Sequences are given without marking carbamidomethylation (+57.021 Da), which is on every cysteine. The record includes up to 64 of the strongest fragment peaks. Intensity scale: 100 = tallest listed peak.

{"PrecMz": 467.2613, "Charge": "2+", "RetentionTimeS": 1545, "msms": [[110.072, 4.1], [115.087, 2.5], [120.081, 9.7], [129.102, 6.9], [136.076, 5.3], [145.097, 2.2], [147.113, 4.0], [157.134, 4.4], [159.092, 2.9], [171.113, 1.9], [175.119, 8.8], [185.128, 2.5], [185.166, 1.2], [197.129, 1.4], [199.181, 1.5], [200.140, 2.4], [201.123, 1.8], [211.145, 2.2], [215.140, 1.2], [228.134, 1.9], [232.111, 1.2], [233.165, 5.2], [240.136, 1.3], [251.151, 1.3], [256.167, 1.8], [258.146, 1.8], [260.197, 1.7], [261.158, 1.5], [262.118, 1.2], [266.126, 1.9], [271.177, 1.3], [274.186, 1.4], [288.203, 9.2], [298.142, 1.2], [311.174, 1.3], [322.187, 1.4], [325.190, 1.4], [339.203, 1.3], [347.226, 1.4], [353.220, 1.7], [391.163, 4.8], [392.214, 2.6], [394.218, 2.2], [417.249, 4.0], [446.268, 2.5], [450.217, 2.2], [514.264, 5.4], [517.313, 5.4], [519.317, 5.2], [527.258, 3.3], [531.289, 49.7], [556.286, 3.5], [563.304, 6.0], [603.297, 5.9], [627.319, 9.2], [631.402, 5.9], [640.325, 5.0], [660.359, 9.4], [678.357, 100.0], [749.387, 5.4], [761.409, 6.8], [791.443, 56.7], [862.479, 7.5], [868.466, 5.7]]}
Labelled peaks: y1+ +R 175.119, y2+ +I 288.203, y3+ +E 417.249, y4+ +N 531.289, y5+ +F 678.357, y6+ +L 791.443, y7+ +A 862.479, b3+ +AAL 256.167, y2-NH3+ 271.177, y4-NH3+ 514.264, a2+ 115.087, int AL-CO 157.134, int AL 185.128, int LF-CO 233.165, int LF 261.158, int FN 262.118, int FNE 391.163, F immonium 120.081
Suggested sequence: AALFNEIR (confidence 99%)
Modified residues: none
Mass error: +0.1 ppm
Bonds covered: 7 of 7
Measured neutral mass: 932.508 Da
Residues whose order the peaks leave open: none

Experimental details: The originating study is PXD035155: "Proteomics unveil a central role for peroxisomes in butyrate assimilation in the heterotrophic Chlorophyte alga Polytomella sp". In terms of species, the sample is from Polytomella sp. SAG 198.80. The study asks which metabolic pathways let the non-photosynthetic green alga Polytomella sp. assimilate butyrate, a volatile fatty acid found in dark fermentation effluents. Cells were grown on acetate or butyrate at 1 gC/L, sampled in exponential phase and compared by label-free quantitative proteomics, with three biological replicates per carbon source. Conditions of this sample: strain: SAG 198.80; material: cells; medium: HBP medium with butyrate (1 gC/L); time: exponential growth phase. Digestion enzyme: trypsin. Instrument | Q Exactive HF.